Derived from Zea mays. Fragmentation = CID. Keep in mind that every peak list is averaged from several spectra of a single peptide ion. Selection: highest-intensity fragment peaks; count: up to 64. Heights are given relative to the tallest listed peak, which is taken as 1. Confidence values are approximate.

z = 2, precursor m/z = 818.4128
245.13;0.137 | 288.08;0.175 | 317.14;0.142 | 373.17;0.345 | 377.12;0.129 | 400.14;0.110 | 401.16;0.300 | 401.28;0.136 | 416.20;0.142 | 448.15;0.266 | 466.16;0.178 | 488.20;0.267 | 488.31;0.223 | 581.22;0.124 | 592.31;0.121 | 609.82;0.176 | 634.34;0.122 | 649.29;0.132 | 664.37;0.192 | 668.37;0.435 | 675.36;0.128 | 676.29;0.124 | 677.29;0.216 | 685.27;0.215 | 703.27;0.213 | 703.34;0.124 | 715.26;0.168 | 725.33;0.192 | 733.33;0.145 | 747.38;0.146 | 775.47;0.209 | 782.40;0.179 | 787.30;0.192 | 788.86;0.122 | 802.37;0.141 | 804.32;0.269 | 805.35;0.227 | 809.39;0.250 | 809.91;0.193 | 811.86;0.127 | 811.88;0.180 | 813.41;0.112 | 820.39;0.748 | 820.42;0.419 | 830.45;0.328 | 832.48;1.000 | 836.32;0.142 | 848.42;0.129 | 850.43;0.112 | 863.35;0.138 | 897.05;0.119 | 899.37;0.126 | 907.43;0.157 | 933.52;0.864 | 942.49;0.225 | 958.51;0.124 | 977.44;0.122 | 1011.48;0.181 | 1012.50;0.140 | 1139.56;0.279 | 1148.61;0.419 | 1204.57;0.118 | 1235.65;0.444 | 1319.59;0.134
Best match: DGDISSQTGSSLSLLR
ID confidence: 0.99
PTMs: none
Chemical formula: C66H114N20O28
Calculated mass: 1634.8111 Da
Share of listed intensity explained: 43%
Bonds covered: 8 of 15
Order not shown by the fragments: D1-D3, S6-Q7, S10-L12, L14-R16
Explained peaks: 401.28 is y3, 488.31 is y4, 775.47 is y7, 832.48 is y8, 933.52 is y9, 1148.61 is y11, 1235.65 is y12, 288.08 is b3, 401.16 is b4, 488.20 is b5, 703.27 is b7, 804.32 is b8, 609.82 is y12-NH3 2+, 685.27 is b7-H2O, 787.30 is b8-NH3, 373.17 is a4, 809.39 is prec-H2O 2+, 809.91 is prec-NH3 2+, 317.14 is int(SQT)